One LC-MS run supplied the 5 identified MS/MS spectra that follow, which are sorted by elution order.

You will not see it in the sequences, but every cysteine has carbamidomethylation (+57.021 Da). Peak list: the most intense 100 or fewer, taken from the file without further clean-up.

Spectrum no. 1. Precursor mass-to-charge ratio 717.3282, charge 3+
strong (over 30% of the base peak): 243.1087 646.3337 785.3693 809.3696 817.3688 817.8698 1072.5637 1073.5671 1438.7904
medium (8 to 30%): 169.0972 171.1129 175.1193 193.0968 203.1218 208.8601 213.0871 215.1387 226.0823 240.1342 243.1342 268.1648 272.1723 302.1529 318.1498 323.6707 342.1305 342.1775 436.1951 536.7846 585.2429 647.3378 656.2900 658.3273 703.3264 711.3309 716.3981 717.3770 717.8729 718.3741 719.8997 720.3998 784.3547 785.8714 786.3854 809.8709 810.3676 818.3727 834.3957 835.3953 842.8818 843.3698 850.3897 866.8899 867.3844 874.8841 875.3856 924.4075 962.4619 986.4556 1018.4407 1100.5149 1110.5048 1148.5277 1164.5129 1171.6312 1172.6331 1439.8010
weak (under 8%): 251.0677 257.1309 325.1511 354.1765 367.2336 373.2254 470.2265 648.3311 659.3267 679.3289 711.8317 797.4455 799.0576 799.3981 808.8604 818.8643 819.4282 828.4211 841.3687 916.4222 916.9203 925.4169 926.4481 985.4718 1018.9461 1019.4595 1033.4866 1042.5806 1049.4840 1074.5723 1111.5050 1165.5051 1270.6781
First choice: LGMVDPDEKDAQGM(+15.99)PLTCR picked at isotope +1
Reliability: 99%
Peak labels:
  175.1193 y1 +R
  436.1951 y3 +TC
  646.3337 y5 +PL
  323.6707 y5^2
  850.3897 y7 +GM(+15.99)
  1049.4840 y9 +AQ
  1164.5129 y10 +D
  711.3309 y12^2 +EK
  817.3688 y14^2 +PD
  874.8841 y15^2 +D
  924.4075 y16^2 +V
  1018.4407 y18^2 +GM
  171.1129 b2 +LG
  302.1529 b3 +M
  985.4718 b9
  1100.5149 y10-64
  679.3289 y12-64^2
  785.3693 y14-64^2
  808.8604 y14-17^2
  842.8818 y15-64^2
  342.1305 int PDE
  470.2265 int PDEK
  656.2900 int PDEKDA
  647.3378 y5 isotope
  711.8317 y12^2 isotope
  785.8714 y14-64^2 isotope
  817.8698 y14^2 isotope
  818.3727 y14^2 2nd isotope
  875.3856 y15^2 isotope
  1018.9461 y18^2 isotope

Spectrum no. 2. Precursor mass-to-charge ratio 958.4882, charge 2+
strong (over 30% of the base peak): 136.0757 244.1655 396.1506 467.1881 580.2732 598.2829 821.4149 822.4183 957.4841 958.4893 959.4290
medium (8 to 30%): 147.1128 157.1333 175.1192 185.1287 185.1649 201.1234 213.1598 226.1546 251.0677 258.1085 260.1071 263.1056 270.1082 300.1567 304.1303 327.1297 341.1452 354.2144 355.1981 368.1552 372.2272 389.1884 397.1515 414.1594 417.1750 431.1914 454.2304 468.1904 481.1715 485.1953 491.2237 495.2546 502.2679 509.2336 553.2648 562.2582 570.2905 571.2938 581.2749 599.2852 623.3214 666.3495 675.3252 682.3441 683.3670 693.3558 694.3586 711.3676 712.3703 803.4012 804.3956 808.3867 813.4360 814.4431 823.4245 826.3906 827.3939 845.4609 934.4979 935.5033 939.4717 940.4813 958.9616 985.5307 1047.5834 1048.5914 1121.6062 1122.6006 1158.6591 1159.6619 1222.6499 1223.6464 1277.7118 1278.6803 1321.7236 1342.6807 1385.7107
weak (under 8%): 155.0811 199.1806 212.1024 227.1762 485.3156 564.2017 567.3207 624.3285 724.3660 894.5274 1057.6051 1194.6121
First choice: LAMQEFM(+15.99)LLPTGASNFK picked at isotope +2
Reliability: 95%
Peak labels:
  147.1128 y1 +K
  495.2546 y4 +SNF
  623.3214 y6 +GA
  724.3660 y7 +T
  821.4149 y8 +P
  934.4979 y9 +L
  1047.5834 y10 +L
  1194.6121 y11 +M(+15.99)
  185.1287 b2 +LA
  803.4012 y8-18
  804.3956 y8-17
  157.1333 a2
  957.4841 precursor^2
  624.3285 y6 isotope
  822.4183 y8 isotope
  823.4245 y8 2nd isotope
  935.5033 y9 isotope
  1048.5914 y10 isotope

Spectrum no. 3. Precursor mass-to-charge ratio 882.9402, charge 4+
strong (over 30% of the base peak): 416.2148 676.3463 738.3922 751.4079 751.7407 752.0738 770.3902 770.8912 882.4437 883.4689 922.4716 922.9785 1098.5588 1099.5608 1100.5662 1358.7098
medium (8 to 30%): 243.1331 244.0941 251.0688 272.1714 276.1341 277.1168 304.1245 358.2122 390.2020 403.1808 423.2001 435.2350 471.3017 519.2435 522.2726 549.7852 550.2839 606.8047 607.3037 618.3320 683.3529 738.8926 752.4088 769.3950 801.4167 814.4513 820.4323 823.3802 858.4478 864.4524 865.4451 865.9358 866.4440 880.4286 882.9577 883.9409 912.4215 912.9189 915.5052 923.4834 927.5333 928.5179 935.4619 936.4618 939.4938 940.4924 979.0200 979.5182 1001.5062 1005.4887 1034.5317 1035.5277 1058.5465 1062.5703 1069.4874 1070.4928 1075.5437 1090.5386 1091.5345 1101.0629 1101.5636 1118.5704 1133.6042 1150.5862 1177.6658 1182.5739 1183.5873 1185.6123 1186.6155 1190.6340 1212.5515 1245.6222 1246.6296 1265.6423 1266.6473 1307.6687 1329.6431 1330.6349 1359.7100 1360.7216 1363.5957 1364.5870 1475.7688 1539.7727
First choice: GFAFVSM(+15.99)SDQAAVDQILEDKPQVVDGQTVYPR picked at isotope +2
Reliability: 98%
Peak labels:
  272.1714 y2 +PR
  435.2350 y3 +Y
  820.4323 y7
  935.4619 y8 +D
  1034.5317 y9 +V
  1133.6042 y10 +V
  1358.7098 y12 +PQ
  801.4167 y14^2 +DK
  865.9358 y15^2 +E
  922.4716 y16^2 +L
  979.0200 y17^2 +I
  1185.6123 y21^2
  276.1341 b3 +GFA
  423.2001 b4 +F
  522.2726 b5 +V
  618.3320 y5-17
  866.4440 y15^2 isotope
  922.9785 y16^2 isotope
  923.4834 y16^2 2nd isotope
  936.4618 y8 isotope
  979.5182 y17^2 isotope
  1035.5277 y9 isotope
  1359.7100 y12 isotope
  1360.7216 y12 2nd isotope

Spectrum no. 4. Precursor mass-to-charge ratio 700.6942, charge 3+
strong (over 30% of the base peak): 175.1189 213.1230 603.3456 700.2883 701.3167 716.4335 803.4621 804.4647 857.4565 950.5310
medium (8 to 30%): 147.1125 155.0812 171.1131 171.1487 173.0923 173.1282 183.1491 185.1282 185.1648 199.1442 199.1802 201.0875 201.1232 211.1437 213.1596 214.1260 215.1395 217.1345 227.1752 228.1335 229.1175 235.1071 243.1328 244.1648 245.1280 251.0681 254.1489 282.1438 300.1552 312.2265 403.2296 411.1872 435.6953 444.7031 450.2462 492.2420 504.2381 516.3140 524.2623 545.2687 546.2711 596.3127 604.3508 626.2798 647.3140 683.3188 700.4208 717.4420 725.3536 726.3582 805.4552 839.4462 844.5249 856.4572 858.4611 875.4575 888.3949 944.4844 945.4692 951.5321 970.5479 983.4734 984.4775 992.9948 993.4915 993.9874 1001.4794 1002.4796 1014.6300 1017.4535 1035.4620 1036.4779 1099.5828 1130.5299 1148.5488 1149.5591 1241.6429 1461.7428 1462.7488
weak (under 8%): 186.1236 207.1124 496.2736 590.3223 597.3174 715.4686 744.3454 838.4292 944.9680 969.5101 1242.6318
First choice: IPFAAHGYGSFFSLSILDR picked at isotope +2
Reliability: 99%
Peak labels:
  175.1189 y1 +R
  403.2296 y3 +LD
  516.3140 y4 +I
  603.3456 y5 +S
  716.4335 y6 +L
  803.4621 y7 +S
  950.5310 y8 +F
  1241.6429 y11 +GSF
  1461.7428 y13 +GY
  944.4844 y17^2
  992.9948 y18^2 +P
  211.1437 b2 +IP
  1001.4794 b10
  1148.5488 b11 +F
  983.4734 b10-18
  492.2420 b10-18^2
  1130.5299 b11-18
  183.1491 a2
  524.2623 int PFAAH
  604.3508 y5 isotope
  717.4420 y6 isotope
  804.4647 y7 isotope
  951.5321 y8 isotope
  984.4775 b10-18 isotope
  993.4915 y18^2 isotope
  993.9874 y18^2 2nd isotope
  1002.4796 b10 isotope
  1149.5591 b11 isotope
  1462.7488 y13 isotope

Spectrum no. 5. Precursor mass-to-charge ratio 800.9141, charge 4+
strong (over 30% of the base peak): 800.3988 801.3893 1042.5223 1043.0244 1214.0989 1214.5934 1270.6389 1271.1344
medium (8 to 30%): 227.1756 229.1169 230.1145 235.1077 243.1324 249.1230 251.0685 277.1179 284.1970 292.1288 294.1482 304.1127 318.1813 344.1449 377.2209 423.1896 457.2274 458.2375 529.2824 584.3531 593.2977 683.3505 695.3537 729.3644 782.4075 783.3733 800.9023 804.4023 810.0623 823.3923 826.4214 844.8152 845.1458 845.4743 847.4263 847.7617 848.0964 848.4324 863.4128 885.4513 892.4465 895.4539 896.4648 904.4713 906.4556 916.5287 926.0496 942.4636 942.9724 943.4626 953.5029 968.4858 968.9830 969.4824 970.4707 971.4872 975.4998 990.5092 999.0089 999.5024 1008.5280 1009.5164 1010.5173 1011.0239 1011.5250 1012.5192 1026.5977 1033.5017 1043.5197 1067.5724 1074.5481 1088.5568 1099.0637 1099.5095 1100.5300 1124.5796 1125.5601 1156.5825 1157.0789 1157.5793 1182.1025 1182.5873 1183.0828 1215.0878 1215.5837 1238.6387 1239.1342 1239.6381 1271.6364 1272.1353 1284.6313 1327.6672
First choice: AASFGLILDDISLTHLTFGKEFTEAVEM(+15.99)K picked at isotope +1
Reliability: 99%
Peak labels:
  294.1482 y2 +M(+15.99)K
  423.1896 y3 +E
  593.2977 y5 +AV
  823.3923 y7 +TE
  970.4707 y8 +F
  1099.5095 y9 +E
  1284.6313 y11 +GK
  942.4636 y16^2
  999.0089 y17^2 +L
  1042.5223 y18^2 +S
  695.3537 y18^3
  1099.0637 y19^2 +I
  1156.5825 y20^2 +D
  1214.0989 y21^2 +D
  1270.6389 y22^2 +L
  847.4263 y22^3
  230.1145 b3 +AAS
  277.1179 y2-17
  906.4556 y8-64
  990.5092 y17-17^2
  1033.5017 y18-18^2
  1124.5796 y20-64^2
  1182.1025 y21-64^2
  1238.6387 y22-64^2
  529.2824 b6-18
  284.1970 int GLI
  292.1288 int SFG
  318.1813 int FGL
  344.1449 int LDD
  457.2274 int ILDD
  847.7617 y22^3 isotope
  848.0964 y22^3 2nd isotope
  848.4324 y22^3 3rd isotope
  942.9724 y16^2 isotope
  999.5024 y17^2 isotope
  1043.0244 y18^2 isotope
  1043.5197 y18^2 2nd isotope
  1157.0789 y20^2 isotope
  1157.5793 y20^2 2nd isotope
  1214.5934 y21^2 isotope
  1215.0878 y21^2 2nd isotope
  1215.5837 y21^2 3rd isotope
  1239.1342 y22-64^2 isotope
  1239.6381 y22-64^2 2nd isotope
  1271.1344 y22^2 isotope
  1271.6364 y22^2 2nd isotope
  1272.1353 y22^2 3rd isotope

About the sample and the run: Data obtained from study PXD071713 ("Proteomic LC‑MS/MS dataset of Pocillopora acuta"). The sample comes from Pocillopora acuta. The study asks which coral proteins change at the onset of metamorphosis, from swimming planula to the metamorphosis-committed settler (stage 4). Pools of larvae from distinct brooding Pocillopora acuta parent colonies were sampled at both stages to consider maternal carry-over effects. Sample details: material: whole larvae (pool of 10); time: planula larva. Digestion protease: trypsin. How were the spectra acquired? On Q Exactive HF, using HCD.